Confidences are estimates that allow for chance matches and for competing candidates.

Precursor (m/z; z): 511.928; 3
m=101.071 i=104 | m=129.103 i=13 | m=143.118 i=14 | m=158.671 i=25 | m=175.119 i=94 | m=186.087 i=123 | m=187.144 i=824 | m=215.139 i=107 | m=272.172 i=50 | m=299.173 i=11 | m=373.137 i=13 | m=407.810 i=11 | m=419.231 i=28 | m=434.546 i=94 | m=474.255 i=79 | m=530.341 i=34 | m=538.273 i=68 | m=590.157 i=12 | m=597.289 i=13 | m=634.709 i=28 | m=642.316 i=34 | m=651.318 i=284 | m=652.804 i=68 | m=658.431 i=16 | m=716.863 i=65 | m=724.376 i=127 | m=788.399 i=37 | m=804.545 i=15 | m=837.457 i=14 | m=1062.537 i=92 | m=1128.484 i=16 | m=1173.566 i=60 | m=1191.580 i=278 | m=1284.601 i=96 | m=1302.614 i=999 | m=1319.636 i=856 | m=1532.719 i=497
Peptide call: TLQEDC(+57.02)EKLNKR [99%]
Monoisotopic mass: 1532.7617 Da; Explained intensity: 74%; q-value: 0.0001; Source protein: Pantothenate synthetase (panC, Q8X930); Precursor neutral mass: 1532.762 Da; Order taken from the database: C6-E7, L9-K11
What each peak is: 101.071 -> imm. Q | 175.119 -> y1 | 187.144 -> a2 | 215.139 -> b2 | 373.137 -> int QED | 474.255 -> y7++ | 530.341 -> y4 | 651.318 -> y10-H2O++ | 658.431 -> y5 | 716.863 -> y11++ | 1062.537 -> y8 | 1173.566 -> y9-H2O | 1191.580 -> y9 | 1302.614 -> y10-NH3 | 1319.636 -> y10

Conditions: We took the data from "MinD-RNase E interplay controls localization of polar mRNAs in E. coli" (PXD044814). Source species: Escherichia coli. The study asks which proteins localize E. coli mRNAs to the cell poles. Polar transcripts tagged with MS2 binding sites, or an untagged binding-site control, were expressed in a minicell-producing strain. Proteins bound to MS2-GFP were pulled down from purified minicells with anti-GFP and identified by LC-MS/MS. Recorded for this sample: strain: chi1488 (minicell-producing); material: minicells (cell poles); extract: anti-GFP pull-down of MS2-GFP-bound RNA, on-bead tryptic digest. Proteins were subjected to digestion with trypsin. The instrument used was Q Exactive Plus. The peak lists were processed by MaxQuant, which moves fragments of known charge to their 1+ m/z.